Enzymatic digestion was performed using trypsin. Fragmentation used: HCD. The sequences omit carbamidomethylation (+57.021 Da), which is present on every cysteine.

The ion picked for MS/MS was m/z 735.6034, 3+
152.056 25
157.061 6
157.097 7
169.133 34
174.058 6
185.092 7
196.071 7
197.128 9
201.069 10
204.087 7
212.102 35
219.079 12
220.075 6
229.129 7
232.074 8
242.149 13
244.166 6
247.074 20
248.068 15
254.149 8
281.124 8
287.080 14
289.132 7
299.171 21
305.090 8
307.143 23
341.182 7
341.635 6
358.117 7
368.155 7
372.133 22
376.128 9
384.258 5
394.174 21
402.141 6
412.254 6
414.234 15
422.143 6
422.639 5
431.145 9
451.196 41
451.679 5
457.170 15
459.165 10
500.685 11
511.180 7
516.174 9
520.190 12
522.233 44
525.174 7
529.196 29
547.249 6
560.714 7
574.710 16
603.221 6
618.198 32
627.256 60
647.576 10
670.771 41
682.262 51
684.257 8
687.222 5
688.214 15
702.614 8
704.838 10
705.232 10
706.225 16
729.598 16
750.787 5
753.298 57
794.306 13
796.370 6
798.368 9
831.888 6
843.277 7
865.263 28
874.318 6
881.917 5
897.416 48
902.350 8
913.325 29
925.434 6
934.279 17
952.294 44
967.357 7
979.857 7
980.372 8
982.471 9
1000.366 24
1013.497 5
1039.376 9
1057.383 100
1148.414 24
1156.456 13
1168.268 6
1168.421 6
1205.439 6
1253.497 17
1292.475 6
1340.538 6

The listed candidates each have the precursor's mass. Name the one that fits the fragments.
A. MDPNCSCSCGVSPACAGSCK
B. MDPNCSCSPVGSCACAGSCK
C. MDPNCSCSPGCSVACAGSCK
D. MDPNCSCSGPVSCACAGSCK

Option: B; peptide: MDPNCSCSPVGSCACAGSCK.

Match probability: 99%
Peaks accounted for: 157.097 -> VG internal, 169.133 -> PV-CO internal, 185.092 -> SP internal, 197.128 -> PV internal, 212.102 -> PN internal, 219.079 -> a_2, 220.075 -> CS-CO internal, 232.074 -> CA internal, 247.074 -> b_2, 248.068 -> CS internal, 254.149 -> PVG internal, 287.080 -> GSC-H2O internal, 289.132 -> y_2-H2O, 305.090 -> GSC internal, 307.143 -> y_2, 341.182 -> SPVG internal, 341.635 -> y_6(2+), 372.133 -> PNC internal, 376.128 -> GSCA internal, 394.174 -> y_3, 451.196 -> y_4, 457.170 -> y_8(2+), 459.165 -> PNCS internal, 500.685 -> y_9(2+), 520.190 -> y_10-H2O(2+), 522.233 -> y_5, 529.196 -> y_10(2+), 618.198 -> b_5, 627.256 -> y_12(2+), 670.771 -> y_13(2+), 682.262 -> y_6, 687.222 -> b_6-H2O, 705.232 -> b_6, 706.225 -> PNCSCS internal, 729.598 -> precursor-H2O(3+), 750.787 -> y_14(2+), 753.298 -> y_7, 794.306 -> y_15(2+), 865.263 -> b_7, 874.318 -> y_16(2+), 913.325 -> y_8, 934.279 -> b_8-H2O, 952.294 -> b_8, 979.857 -> y_18(2+), 1000.366 -> y_9, 1039.376 -> y_10-H2O, 1057.383 -> y_10, 1148.414 -> b_10, 1156.456 -> y_11, 1205.439 -> b_11, 1253.497 -> y_12, 1292.475 -> b_12, 1340.538 -> y_13